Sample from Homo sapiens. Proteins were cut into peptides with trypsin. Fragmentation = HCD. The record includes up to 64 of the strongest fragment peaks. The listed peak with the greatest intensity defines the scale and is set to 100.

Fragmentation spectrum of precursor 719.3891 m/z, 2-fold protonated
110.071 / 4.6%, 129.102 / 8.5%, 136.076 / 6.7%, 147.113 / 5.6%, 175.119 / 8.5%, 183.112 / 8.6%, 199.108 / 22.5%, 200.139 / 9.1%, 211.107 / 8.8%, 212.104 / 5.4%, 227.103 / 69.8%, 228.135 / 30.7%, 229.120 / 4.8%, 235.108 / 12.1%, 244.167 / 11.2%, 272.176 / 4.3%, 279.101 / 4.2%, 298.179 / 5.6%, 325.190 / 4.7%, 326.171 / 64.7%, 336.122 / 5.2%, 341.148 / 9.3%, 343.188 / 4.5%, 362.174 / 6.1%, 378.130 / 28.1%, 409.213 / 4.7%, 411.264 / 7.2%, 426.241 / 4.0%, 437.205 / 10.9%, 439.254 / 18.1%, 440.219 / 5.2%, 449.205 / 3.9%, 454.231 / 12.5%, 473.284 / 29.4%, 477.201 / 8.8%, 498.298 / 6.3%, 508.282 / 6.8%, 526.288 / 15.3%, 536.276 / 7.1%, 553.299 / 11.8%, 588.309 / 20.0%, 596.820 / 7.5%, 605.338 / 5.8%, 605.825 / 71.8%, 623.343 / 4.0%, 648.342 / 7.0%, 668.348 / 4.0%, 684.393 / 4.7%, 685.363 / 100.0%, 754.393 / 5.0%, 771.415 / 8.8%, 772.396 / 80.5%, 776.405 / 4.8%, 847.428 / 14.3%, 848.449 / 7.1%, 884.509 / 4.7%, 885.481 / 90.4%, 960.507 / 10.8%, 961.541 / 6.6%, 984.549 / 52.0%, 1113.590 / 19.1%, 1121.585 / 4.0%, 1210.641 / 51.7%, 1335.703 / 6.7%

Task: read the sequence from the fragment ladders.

At charge 2+, a precursor m/z of 719.3891 gives a neutral mass of 1436.764 Da.

For the y series, read from the C-terminus and start from water plus a proton (19.018):
y1 175.119: +156.101 = R
y? 473.284: +298.165 = an open gap
y? 588.309: +115.025 = tentatively D
y? 685.363: +97.054 = P
y? 772.396: +87.033 = S
y? 885.481: +113.085 = L/I
y? 984.549: +99.068 = V
y? 1113.590: +129.041 = E
y? 1210.641: +97.051 = P
MH+ exceeds the last y ion by 227.13, corresponding to possibly A + R, or L/I + N, or Q + V (order not shown)

b-ion ladder, read starting at the N-terminus, from a single proton (1.007):
b2 228.135: +227.128 = possibly A + R, or L/I + N, or Q + V (order not shown)
b3 325.190: +97.055 = P
b4 454.231: +129.041 = E
b5 553.299: +99.068 = V

Combined: <227.128>PEVLSP<115.025><298.165>R. These steps give only the mass of each gap. Leu and Ile weigh the same, so both are written L.

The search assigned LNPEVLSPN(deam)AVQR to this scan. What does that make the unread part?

227.128: LN, 227.127 by calculation
115.025: N(deam), 115.027 by calculation
298.165: AVQ, 298.164 by calculation
Its calculated mass is 1436.762 Da, and the precursor gives 1436.764.

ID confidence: 95%
Matched peaks:
175.119,y1
199.108,internal PE-CO
200.139,a2
211.107,b2-NH3
212.104,internal NP
227.103,internal PE
228.135,b2
229.120,internal EV
298.179,internal LSP
325.190,b3
326.171,internal PEV
341.148,internal NPE
343.188,y6^2+
437.205,b4-NH3
439.254,internal PEVL
454.231,b4
473.284,y4
526.288,internal PEVLS
536.276,b5-NH3
553.299,b5
588.309,y5
596.820,y11-H2O^2+
605.825,y11^2+
623.343,internal PEVLSP
685.363,y6
772.396,y7
885.481,y8
984.549,y9
1113.590,y10
1210.641,y11